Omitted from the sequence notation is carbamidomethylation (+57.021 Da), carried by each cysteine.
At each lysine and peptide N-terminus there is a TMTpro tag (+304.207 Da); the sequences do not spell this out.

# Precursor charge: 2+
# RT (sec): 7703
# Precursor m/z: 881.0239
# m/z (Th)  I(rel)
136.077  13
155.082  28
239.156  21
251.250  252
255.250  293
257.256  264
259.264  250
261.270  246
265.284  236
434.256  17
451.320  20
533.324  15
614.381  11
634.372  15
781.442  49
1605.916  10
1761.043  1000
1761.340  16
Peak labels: 451.320: y1 +K; 614.381: y2 +Y; 434.256: b1 +E; 533.324: b2 +V; 634.372: b3 +T; 781.442: b4 +F; 1761.043: precursor; 136.077: immonium Y
Likeliest peptide: EVTFVPGLYK
How sure: very likely, 90%
Theoretical neutral mass: 1760.0370 Da | Precursor mass error: -2.1 ppm | Share of listed intensity explained: 41% | Bonds covered: 6 of 9 | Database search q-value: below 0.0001 | Measured neutral mass: 1760.033 Da | Residues the ladder does not order: V5-L8

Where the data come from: Sample from Cricetulus griseus. Sample details: run type: fraction series; strain: CHO-K1 GS; material: cells; extract: tryptic peptides, high pH reversed-phase fraction; fraction: fraction 4. The proteins underwent trypsin digestion. The instrument was timsTOF Pro.